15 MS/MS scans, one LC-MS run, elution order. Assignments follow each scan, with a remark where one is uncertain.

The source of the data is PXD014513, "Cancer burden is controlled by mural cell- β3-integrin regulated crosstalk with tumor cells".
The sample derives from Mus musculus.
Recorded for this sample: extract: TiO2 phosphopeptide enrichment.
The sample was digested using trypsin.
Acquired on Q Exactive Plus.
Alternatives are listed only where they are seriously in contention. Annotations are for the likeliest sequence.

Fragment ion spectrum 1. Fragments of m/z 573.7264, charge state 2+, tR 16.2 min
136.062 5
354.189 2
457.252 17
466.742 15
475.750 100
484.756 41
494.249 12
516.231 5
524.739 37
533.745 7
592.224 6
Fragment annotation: 457.25 -> y4, 354.19 -> b4-H3PO4, 592.22 -> b6-H3PO4, 524.74 -> p-H3PO4++
Call: RGAS[+79.9663]AS[+79.9663]PQGR
Reliability: 0.60
Competing matches: none found

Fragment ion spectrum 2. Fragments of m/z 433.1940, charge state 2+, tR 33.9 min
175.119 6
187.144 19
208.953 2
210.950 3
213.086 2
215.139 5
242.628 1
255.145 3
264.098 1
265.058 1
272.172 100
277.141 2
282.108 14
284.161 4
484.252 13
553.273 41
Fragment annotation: 175.12 -> y1, 272.17 -> y2, 484.25 -> y4, 242.63 -> y4++, 215.14 -> b2, 255.15 -> y2-NH3, 553.27 -> y5-H3PO4, 277.14 -> y5-H3PO4++, 284.16 -> b3-H3PO4, 187.14 -> a2, 213.09 -> PD internal, 265.06 -> S[+79.9663]P internal
Call: TLS[+79.9663]PDPR
Reliability: 0.98
Competing matches: none found

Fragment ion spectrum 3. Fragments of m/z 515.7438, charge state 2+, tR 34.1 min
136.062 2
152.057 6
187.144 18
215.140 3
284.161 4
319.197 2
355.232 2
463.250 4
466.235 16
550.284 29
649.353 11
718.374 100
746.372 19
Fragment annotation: 319.20 -> y3, 463.25 -> y5, 550.28 -> y6, 649.35 -> y7, 215.14 -> b2, 718.37 -> y8-H3PO4, 284.16 -> b3-H3PO4, 187.14 -> a2
Call: TIS[+79.9663]VSGSTAK
Reliability: 0.99
Competing matches: none found

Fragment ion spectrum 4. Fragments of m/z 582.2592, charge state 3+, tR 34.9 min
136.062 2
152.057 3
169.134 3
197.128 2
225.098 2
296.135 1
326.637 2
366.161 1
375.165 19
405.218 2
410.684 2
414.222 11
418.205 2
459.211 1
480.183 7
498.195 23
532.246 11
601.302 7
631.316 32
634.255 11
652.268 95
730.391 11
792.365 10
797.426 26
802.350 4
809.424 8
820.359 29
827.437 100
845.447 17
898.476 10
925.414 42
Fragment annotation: 925.41 -> y8, 225.10 -> b2, 296.14 -> b3, 498.20 -> b5, 652.27 -> b7, 326.64 -> b7++, 375.17 -> b8++, 820.36 -> b9, 410.68 -> b9++, 459.21 -> b10++, 418.21 -> y4-H3PO4, 532.25 -> y5-H3PO4, 631.32 -> y6-H3PO4, 730.39 -> y7-H3PO4, 827.44 -> y8-H3PO4, 414.22 -> y8-H3PO4++, 898.48 -> y9-H3PO4, 480.18 -> b5-H2O, 634.26 -> b7-H2O, 366.16 -> b8-H2O++, 802.35 -> b9-H2O, 792.37 -> a9, 169.13 -> PV-CO internal, 197.13 -> PV internal
Call: HSASDPGPAPVVNS[+79.9663]SSR
Reliability: 0.35
Competing matches: HSASDPGPAPVVNSSS[+79.9663]R, 0.35; HSASDPGPAPVVNSS[+79.9663]SR, 0.30
The peaks do not settle the modification site.

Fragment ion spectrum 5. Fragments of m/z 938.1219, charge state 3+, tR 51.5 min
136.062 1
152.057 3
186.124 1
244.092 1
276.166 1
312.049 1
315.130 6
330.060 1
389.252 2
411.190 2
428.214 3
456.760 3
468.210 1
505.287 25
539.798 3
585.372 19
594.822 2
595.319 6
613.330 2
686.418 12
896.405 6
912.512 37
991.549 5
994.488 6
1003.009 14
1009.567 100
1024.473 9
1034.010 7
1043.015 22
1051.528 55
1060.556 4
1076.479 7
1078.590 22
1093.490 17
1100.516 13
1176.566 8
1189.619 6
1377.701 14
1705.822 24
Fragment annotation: 276.17 -> y2, 389.25 -> y3, 585.37 -> y5, 686.42 -> y6, 912.51 -> y8, 456.76 -> y8++, 1009.57 -> y9, 505.29 -> y9++, 1176.57 -> y10, 1100.52 -> y21++, 244.09 -> b2, 315.13 -> b3, 428.21 -> b4, 613.33 -> b6, 186.12 -> y3-H2O++, 991.55 -> y9-H2O, 1078.59 -> y10-H3PO4, 539.80 -> y10-H3PO4++, 1377.70 -> y13-H3PO4, 1003.01 -> y20-H3PO4++, 1051.53 -> y21-H3PO4++, 411.19 -> b4-NH3, 468.21 -> b5-NH3, 595.32 -> b6-H2O, 1705.82 -> b18-H3PO4
Call: QDAIGKPPPSSTSAGNQS[+79.9663]PPETPVLTR
Reliability: 0.99
Competing matches: none found

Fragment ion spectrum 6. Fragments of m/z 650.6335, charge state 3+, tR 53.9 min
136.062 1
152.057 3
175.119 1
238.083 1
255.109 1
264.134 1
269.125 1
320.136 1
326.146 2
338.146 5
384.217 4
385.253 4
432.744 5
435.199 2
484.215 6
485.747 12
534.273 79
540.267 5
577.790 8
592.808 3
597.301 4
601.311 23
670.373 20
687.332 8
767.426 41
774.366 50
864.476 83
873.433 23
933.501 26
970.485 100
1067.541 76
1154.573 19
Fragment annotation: 175.12 -> y1, 540.27 -> y4, 687.33 -> y5, 774.37 -> y6, 873.43 -> y7, 970.49 -> y8, 485.75 -> y8++, 1067.54 -> y9, 534.27 -> y9++, 1154.57 -> y10, 577.79 -> y10++, 484.22 -> b6-H3PO4, 597.30 -> b7-H3PO4
Call: S[+79.9663]ASQGALTSPPVSFNNHR
Reliability: 0.50
Competing matches: SAS[+79.9663]QGALTSPPVSFNNHR, 0.50
The peaks do not settle the modification site.

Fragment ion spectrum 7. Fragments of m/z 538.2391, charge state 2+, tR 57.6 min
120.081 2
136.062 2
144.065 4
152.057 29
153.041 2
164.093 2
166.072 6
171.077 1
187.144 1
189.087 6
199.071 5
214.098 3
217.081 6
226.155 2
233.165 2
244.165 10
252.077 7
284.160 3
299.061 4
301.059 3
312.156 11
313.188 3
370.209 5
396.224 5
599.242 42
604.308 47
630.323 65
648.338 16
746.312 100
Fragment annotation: 244.17 -> y2, 599.24 -> y5, 746.31 -> y6, 217.08 -> b2, 226.16 -> y2-H2O, 313.19 -> y3-H3PO4, 648.34 -> y6-H3PO4, 199.07 -> b2-H2O, 312.16 -> b3-H2O, 189.09 -> a2, 120.08 -> imm(F)
Call: DTIFSTS[+79.9663]PK
Reliability: 0.90
Competing matches: none found

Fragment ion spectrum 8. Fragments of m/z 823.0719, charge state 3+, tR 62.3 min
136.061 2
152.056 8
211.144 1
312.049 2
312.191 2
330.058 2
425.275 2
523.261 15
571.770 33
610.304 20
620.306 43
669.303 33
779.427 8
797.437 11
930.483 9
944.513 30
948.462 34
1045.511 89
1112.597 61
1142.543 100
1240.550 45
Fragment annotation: 610.30 -> y5, 1240.55 -> y11, 669.30 -> y12++, 211.14 -> b2, 425.28 -> b4, 797.44 -> b8, 944.51 -> b9, 948.46 -> y9-H3PO4, 1045.51 -> y10-H3PO4, 523.26 -> y10-H3PO4++, 779.43 -> b8-H2O, 1112.60 -> b11-H2O, 312.19 -> PIT internal
Call: IPITPTSSFVSPPPPTAS[+79.9663]PHSNR
Reliability: 0.75
Competing matches: IPITPTSSFVSPPPPT[+79.9663]ASPHSNR, 0.10
The peaks do not settle the modification site.

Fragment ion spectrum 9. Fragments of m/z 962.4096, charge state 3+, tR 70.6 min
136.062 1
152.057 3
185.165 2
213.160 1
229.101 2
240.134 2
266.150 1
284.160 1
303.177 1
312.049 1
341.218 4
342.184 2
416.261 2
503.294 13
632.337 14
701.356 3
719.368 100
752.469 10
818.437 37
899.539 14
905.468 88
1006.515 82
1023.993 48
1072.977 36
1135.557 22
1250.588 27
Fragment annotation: 303.18 -> y2, 416.26 -> y3, 503.29 -> y4, 632.34 -> y5, 719.37 -> y6, 818.44 -> y7, 905.47 -> y8, 1006.52 -> y9, 1135.56 -> y10, 1250.59 -> y11, 213.16 -> b2, 341.22 -> b3, 752.47 -> b7, 899.54 -> b8, 701.36 -> y6-H2O, 185.17 -> a2, 266.15 -> PSV-H2O internal, 284.16 -> PSV internal
Call: VLQKPSVFGS[+79.9663]DS[+79.9663]DDDETSVSESLQR
Reliability: 0.98
Competing matches: none found

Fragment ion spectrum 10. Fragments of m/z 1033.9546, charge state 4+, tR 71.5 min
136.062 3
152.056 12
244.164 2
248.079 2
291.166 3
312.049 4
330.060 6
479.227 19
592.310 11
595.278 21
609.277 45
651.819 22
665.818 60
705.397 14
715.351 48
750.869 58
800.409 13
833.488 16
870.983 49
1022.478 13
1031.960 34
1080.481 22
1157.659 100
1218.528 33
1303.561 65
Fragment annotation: 291.17 -> y3, 479.23 -> y5, 592.31 -> y6, 705.40 -> y7, 833.49 -> y8, 1080.48 -> b11, 609.28 -> b12++, 665.82 -> b13++, 715.35 -> b14++, 750.87 -> b15++, 800.41 -> b16++, 1022.48 -> b20++, 1031.96 -> y19-H3PO4++, 1303.56 -> y24-H3PO4++
Call: C[+57.0215]GSGPVHISGQHLVAVEEDAES[+79.9663]EDEDEEDVKLLGMSGK
Reliability: 0.90
Competing matches: none found

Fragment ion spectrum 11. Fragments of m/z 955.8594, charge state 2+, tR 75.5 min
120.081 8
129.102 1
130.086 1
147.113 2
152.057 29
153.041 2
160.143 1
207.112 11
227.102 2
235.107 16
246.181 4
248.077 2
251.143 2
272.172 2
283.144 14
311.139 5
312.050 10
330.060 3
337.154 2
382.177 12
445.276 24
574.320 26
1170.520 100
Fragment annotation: 147.11 -> y1, 246.18 -> y2, 445.28 -> y4, 574.32 -> y5, 235.11 -> b2, 382.18 -> b3, 129.10 -> y1-H2O, 130.09 -> y1-NH3, 207.11 -> a2, 120.08 -> imm(F)
Call: AYFYES[+79.9663]DDS[+79.9663]VEAQVK
Reliability: 0.45
Competing matches: AYFY[+79.9663]ES[+79.9663]DDSVEAQVK, 0.30; AYFY[+79.9663]ESDDS[+79.9663]VEAQVK, 0.15
The peaks do not settle the modification site.

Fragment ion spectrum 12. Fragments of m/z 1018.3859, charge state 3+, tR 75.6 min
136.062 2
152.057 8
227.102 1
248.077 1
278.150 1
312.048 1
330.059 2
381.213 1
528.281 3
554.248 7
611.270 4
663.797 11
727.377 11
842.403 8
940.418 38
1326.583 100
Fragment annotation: 381.21 -> y3, 528.28 -> y4, 727.38 -> y7, 842.40 -> y8, 1326.58 -> y12, 663.80 -> y12++, 940.42 -> y17++, 227.10 -> EP internal, 554.25 -> PPTEE internal
Call: QDEDS[+79.9663]DSEMGPPTEEPEEEDGAAFSFK
Reliability: 0.30
Competing matches: QDEDSDS[+79.9663]EMGPPTEEPEEEDGAAFSFK, 0.30
The peaks do not settle the modification site.

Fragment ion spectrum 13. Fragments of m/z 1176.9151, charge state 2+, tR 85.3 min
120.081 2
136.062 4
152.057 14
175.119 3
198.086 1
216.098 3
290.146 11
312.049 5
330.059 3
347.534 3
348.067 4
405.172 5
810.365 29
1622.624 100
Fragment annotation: 175.12 -> y1, 290.15 -> y2, 405.17 -> y3, 810.37 -> y6, 216.10 -> b2, 198.09 -> b2-H2O, 120.08 -> imm(F)
Call: NTFTAWS[+79.9663]EEDS[+79.9663]DYEIDDR
Reliability: 0.30
Competing matches: NTFT[+79.9663]AWSEEDS[+79.9663]DYEIDDR, 0.25; NTFT[+79.9663]AWS[+79.9663]EEDSDYEIDDR, 0.25
The peaks do not settle the modification site.

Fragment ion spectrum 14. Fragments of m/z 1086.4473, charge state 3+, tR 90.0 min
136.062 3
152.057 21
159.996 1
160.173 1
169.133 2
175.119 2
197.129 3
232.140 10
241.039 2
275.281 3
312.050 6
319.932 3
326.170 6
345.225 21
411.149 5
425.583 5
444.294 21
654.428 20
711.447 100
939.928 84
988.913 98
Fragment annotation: 175.12 -> y1, 232.14 -> y2, 345.23 -> y3, 444.29 -> y4, 654.43 -> y6, 711.45 -> y7, 988.91 -> y18-H3PO4++, 197.13 -> b2-H2O, 326.17 -> EVP internal
Call: TIGENDEVPVEPES[+79.9663]DS[+79.9663]GDEEEEGPIVLGR
Reliability: 0.70
Competing matches: T[+79.9663]IGENDEVPVEPESDS[+79.9663]GDEEEEGPIVLGR, 0.10; T[+79.9663]IGENDEVPVEPES[+79.9663]DSGDEEEEGPIVLGR, 0.10
The peaks do not settle the modification site.

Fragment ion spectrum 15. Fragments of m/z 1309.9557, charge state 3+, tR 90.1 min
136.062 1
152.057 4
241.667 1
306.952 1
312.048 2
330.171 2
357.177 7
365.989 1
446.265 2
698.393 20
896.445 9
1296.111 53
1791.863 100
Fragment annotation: 698.39 -> y7, 1791.86 -> y17, 896.45 -> y17++, 357.18 -> b3
Call: LQDISELLATGVGLS[+79.9663]DSEVEPDGEHNTTELPQAVAGR
Reliability: 0.15
Competing matches: LQDISELLATGVGLSDS[+79.9663]EVEPDGEHNTTELPQAVAGR, 0.15; LQDIS[+79.9663]ELLATGVGLSDSEVEPDGEHNTTELPQAVAGR, 0.15; LQDISELLAT[+79.9663]GVGLSDSEVEPDGEHNTTELPQAVAGR, 0.10
The peaks do not settle the modification site.